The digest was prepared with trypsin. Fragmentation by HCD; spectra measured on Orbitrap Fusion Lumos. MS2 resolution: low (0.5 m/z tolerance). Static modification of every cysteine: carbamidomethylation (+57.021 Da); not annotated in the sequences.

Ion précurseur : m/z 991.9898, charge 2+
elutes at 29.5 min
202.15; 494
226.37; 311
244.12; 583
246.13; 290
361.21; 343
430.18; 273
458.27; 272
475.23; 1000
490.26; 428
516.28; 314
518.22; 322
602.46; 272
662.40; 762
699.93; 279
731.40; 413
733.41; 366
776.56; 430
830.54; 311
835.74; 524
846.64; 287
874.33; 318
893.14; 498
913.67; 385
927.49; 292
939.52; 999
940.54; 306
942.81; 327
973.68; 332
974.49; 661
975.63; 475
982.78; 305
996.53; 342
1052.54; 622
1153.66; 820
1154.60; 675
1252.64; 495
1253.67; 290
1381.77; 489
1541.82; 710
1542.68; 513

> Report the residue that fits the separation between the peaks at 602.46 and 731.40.
The separation is 128.94, consistent with glutamate (E) at residue mass 129.04.

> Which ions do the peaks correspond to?
246.13 is y(2); 361.21 is y(3); 490.26 is y(4); 602.46 is b(5); 731.40 is b(6); 776.56 is y(7); 830.54 is b(7); 835.74 is y(14)(2+); 893.14 is y(15)(2+); 939.52 is y(8); 940.54 is y(8) iso1; 942.81 is y(16)(2+); 982.78 is parent-H2O(2+); 1052.54 is y(9); 1153.66 is y(10); 1154.60 is y(10) iso1; 1252.64 is y(11); 1253.67 is y(11) iso1; 1381.77 is y(12); 1541.82 is y(13); 1542.68 is y(13) iso1

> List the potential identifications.
VVDKCEVTIYTNAEDVK
ID confidence: 99%
Not ruled out: -

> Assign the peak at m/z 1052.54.
You are looking at y(9) at m/z 1052.54, which corresponds to the last 9 residues (IYTNAEDVK), charge 1+.

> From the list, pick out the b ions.
b5, b6 and b7.

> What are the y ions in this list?
y2, y3, y4, y7, y8, y9, y10, y11, y12, y13, y14, y15 and y16.

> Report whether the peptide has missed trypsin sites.
Missed after K4; count 1.